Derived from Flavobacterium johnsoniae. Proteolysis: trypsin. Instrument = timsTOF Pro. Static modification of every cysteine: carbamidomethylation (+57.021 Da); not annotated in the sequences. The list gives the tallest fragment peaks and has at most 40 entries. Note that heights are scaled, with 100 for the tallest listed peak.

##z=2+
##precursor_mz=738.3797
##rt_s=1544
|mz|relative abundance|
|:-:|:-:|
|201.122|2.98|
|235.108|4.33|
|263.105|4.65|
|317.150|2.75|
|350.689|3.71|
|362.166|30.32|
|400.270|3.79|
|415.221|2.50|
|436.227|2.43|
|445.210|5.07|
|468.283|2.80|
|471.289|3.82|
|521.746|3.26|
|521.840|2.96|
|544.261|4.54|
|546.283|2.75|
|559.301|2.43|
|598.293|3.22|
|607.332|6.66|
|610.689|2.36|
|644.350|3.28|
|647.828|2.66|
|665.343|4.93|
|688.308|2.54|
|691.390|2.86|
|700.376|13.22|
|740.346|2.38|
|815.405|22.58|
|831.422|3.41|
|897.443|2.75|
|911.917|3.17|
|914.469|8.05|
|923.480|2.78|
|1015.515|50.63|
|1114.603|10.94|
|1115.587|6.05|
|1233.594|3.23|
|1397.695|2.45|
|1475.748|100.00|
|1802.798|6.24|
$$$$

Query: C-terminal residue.
Residue: lysine (K).

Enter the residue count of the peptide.
13 amino acid residues.

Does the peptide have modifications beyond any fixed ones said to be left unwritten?
No.

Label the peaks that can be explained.
1475.748 prec, 1015.515 y9, 362.166 b3, 815.405 y7, 700.376 y6, 1114.603 y10, 914.469 y8, 607.332 y11 2+, 263.105 b2, 235.108 a2, 400.270 y3, 350.689 y6 2+, 201.122 int(VT), 897.443 y8-NH3, 415.221 int(DVVT)

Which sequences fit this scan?
FDVVTVDENGRPK (near certain)

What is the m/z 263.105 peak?
The peak at m/z 263.105 belongs to b2, i.e. the first 2 residues (FD), charge 1+.